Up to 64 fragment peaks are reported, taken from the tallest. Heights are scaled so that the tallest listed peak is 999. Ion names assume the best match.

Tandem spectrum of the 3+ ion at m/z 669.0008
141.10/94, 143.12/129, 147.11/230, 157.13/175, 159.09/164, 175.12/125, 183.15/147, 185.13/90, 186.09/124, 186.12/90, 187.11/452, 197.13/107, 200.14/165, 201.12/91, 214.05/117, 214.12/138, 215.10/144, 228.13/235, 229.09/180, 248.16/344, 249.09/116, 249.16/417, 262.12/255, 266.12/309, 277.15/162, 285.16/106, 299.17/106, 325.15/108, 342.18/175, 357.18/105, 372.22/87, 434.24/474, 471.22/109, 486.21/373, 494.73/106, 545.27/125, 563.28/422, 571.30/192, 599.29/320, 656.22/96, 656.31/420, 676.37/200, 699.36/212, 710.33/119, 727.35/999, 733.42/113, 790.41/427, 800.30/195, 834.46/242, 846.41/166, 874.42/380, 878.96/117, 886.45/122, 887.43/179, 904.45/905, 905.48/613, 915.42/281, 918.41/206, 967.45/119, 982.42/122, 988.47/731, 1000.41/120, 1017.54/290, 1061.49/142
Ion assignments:
- y1 +K, 147.11
- y2 +T, 248.16
- y3 +W, 434.24
- y4 +E, 563.28
- y5 +L, 676.37
- y6 +N, 790.41
- y7 +N, 904.45
- y8 +I, 1017.54
- b3 +AGH, 266.12
- b4^2 +Y, 215.10
- b5 +G, 486.21
- b6 +I, 599.29
- b7 +G, 656.31
- b8 +A, 727.35
- b9 +F, 874.42
- b10 +N, 988.47
- b10^2, 494.73
- y4-H2O, 545.27
- y7-H2O, 886.45
- y7-NH3, 887.43
- a6, 571.30
- a8, 699.36
- internal NI-CO, 200.14
- internal NI, 228.13
- internal NN, 229.09
- internal FN, 262.12
- internal GIGA, 299.17
- internal NIN, 342.18
- internal NLE, 357.18
- internal NNLE, 471.22
- Imm-W, 159.09
Suggested sequence: AGHYGIGAFNINNLEWTK, confident, 99%
PTMs: none
Molecular formula: C92H133N25O26
Monoisotopic mass: 2003.9854 Da
Mass error: -2.4 ppm
Share of listed intensity explained: 63%
Source protein: Fructose-1,6-bisphosphate aldolase, class II (fba, E6MI11)
Location: 19-36
Species: Pseudoramibacter alactolyticus
Residues the ladder does not order: A1-H3

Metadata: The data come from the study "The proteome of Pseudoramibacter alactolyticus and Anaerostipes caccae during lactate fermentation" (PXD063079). Species listed for the study: Anaerostipes caccae and Pseudoramibacter alactolyticus. The sample: material: cells; time: mid-exponential phase. Digested with trypsin. The measurements used Q Exactive as the mass spectrometer and HCD for fragmentation.